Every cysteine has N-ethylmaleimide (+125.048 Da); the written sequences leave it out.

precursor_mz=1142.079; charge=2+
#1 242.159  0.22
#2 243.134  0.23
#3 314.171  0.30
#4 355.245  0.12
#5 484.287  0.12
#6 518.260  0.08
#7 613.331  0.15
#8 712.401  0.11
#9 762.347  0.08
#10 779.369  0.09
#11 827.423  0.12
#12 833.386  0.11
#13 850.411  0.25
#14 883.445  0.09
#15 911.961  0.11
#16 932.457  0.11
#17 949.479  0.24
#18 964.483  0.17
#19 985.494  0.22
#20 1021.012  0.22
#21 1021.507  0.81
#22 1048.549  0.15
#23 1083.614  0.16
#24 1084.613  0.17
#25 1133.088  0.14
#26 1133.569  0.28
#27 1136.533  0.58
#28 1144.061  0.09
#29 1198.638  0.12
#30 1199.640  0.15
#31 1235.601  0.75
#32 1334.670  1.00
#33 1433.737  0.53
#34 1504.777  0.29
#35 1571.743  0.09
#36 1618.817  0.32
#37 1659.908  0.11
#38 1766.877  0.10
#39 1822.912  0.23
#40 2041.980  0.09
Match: LEAFGFNAVVVDGHDVEELSK[+8.0142]
Estimated confidence: very high, 99%
Mods: a heavy SILAC label on K21
Elemental formula: C96[13C]6H155N23[15N]2O34
Monoisotopic mass: 2282.1310 Da
Share of listed intensity explained: 89%
Bond coverage: 18 of 20
Protein match: transketolase (Tkt, Q9VHN7)
Stretches of unproven order: L1-E2, S20-K21
Peak labels: y2 at 242.159; b2 at 243.134; b3 at 314.171; y3 at 355.245; y4 at 484.287; b5 at 518.260; y5 at 613.331; y6 at 712.401; b7-17 at 762.347; b7 at 779.369; y7 at 827.423; b8-17 at 833.386; b8 at 850.411; y16^2 at 883.445; y17^2 at 911.961; b9-17 at 932.457; b9 at 949.479; y8 at 964.483; y18^2 at 985.494; y19^2 at 1021.012; y9 at 1021.507; b10 at 1048.549; prec-17^2 at 1133.569; y10 at 1136.533; y11 at 1235.601; y12 at 1334.670; y13 at 1433.737; y14 at 1504.777; b15 at 1571.743; y15 at 1618.817; y17 at 1822.912; b19 at 2041.980

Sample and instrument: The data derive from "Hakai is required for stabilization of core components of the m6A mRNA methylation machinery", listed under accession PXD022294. Material from Drosophila melanogaster was analysed. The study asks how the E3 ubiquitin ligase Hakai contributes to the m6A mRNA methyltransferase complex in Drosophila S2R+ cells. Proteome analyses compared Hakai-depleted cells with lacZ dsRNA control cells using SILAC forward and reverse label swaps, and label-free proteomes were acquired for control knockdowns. The protein sample was treated with trypsin for digestion. Fragment spectra were generated by HCD and measured on Q Exactive Plus.